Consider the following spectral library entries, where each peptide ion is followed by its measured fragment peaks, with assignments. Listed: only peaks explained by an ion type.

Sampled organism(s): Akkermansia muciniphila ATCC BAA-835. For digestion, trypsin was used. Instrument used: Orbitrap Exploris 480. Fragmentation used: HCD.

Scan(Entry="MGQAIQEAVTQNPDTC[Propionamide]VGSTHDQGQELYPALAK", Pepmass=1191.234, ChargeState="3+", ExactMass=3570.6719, masses=np.array([101.071, 218.149, 257.124, 282.181, 313.185, 317.128, 329.144, 331.234, 353.220, 360.170, 370.210, 388.165, 442.232, 473.255, 484.224, 499.324, 501.249, 629.311, 662.387, 758.349, 775.479, 812.361, 829.388, 857.925, 907.463, 928.457, 994.484, 1029.506, 1045.008, 1089.594, 1102.529, 1142.534, 1151.051, 1185.574, 1199.557, 1208.074, 1217.655, 1263.594, 1272.086, 1314.116, 1322.631, 1332.676, 1372.167, 1407.687, 1469.736, 1472.205, 1527.723, 1536.231, 1714.846]), heights=np.array([11, 8, 12, 7, 6, 39, 8, 10, 8, 8, 8, 64, 7, 24, 9, 100, 32, 15, 23, 16, 7, 8, 28, 13, 6, 22, 8, 8, 11, 8, 10, 8, 67, 8, 7, 37, 9, 16, 11, 8, 62, 8, 25, 26, 6, 21, 26, 19, 9]), assignment=["Q immonium", "y2", "GQA internal", "PAL internal", "QAI internal", "b3", "QEA internal", "y3", "PALA internal", "a4", "GQAI internal", "b4", "AIQE internal", "a5", "b5-NH3", "y5", "b5", "b6", "y6", "b7", "y7", "b8-NH3", "b8", "y16^2+", "y17^2+", "b9", "y18^2+", "b10", "y19^2+", "y10", "y20^2+", "y21-NH3^2+", "y21^2+", "precursor-NH3^3+", "y22-NH3^2+", "y22^2+", "y11", "y23-NH3^2+", "y23^2+", "y24-NH3^2+", "y24^2+", "y12", "y25^2+", "y26^2+", "y13", "y27^2+", "y28-NH3^2+", "y28^2+", "y16"])
Estimated confidence: fairly high, 90%

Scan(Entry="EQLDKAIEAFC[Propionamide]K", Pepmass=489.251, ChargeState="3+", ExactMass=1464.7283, masses=np.array([102.055, 120.081, 129.102, 130.086, 147.113, 240.098, 244.129, 258.107, 270.138, 294.126, 303.149, 304.133, 315.166, 321.159, 322.119, 353.182, 357.213, 393.156, 428.251, 468.226, 539.266, 548.278, 595.816, 596.304, 604.820, 650.304, 660.341, 667.340, 668.308, 763.390, 780.423, 781.385, 852.428, 909.465, 980.526]), heights=np.array([38, 23, 54, 5, 14, 44, 17, 10, 5, 6, 5, 5, 9, 71, 8, 11, 6, 6, 19, 53, 80, 23, 6, 15, 29, 48, 10, 65, 100, 8, 18, 50, 41, 4, 6]), assignment=["a1", "F immonium", "y1-H2O", "y1-NH3", "y1", "b2-H2O", "DK internal", "b2", "y4^2+", "FC[Propionamide]-CO internal", "y2-H2O", "y2-NH3", "DKA internal", "y2", "FC[Propionamide] internal", "b3-H2O", "LDK internal", "AFC[Propionamide] internal", "LDKA internal", "y3", "y4", "y9^2+", "y10-H2O^2+", "b5-H2O", "y10^2+", "y5-H2O", "y11-NH3^2+", "b6-H2O", "y5", "y6-H2O", "b7-H2O", "y6", "y7", "b8-H2O", "y8"])
Estimated confidence: fairly high, 90%